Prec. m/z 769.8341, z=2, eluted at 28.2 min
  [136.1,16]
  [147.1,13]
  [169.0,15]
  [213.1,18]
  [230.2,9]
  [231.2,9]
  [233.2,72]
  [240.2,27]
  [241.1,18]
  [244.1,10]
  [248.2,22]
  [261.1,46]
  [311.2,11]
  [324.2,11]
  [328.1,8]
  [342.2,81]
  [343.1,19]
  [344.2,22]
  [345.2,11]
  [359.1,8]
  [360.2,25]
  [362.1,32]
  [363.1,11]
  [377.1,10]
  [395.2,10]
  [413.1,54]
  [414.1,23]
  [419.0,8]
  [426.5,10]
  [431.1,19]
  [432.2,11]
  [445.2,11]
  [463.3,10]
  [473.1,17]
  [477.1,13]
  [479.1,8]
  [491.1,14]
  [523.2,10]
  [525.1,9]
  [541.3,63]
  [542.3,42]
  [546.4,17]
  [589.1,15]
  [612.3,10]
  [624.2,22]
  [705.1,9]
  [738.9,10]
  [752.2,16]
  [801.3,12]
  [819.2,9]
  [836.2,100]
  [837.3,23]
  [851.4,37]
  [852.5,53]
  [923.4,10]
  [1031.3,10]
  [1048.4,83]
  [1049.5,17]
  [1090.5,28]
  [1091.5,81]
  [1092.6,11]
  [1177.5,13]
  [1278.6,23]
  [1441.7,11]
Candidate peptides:
1. PYTEPDPDFNDTK (near certain, 99%)
Modifications: none
Bonds covered: 9 of 12
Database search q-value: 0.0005
Measured neutral mass: 1537.654 Da
Residues the ladder does not order: P5-D6, P7-D8, N10-D11
Fragment matches:
m/z 136.1: imm Y
m/z 147.1: y1
m/z 230.2: y2-H2O
m/z 233.2: a2
m/z 248.2: y2
m/z 261.1: b2
m/z 344.2: b3-H2O
m/z 362.1: b3
m/z 463.3: a4
m/z 473.1: b4-H2O
m/z 477.1: y4
m/z 491.1: b4
m/z 589.1: y10^2+
m/z 624.2: y5
m/z 836.2: y7
m/z 837.3: y7 M+1
m/z 1031.3: y9-NH3
m/z 1048.4: y9
m/z 1049.5: y9 M+1
m/z 1177.5: y10
m/z 1278.6: y11
m/z 1441.7: y12

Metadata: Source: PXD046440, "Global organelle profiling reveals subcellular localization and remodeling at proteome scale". Species in the dataset: Homo sapiens and Human coronavirus OC43. The sample: strain: HEK293; material: cells. Cleaved with trypsin. The measurements used Orbitrap Fusion Lumos as the mass spectrometer and HCD for fragmentation. Low-resolution MS/MS; allow 0.5 m/z on fragment masses.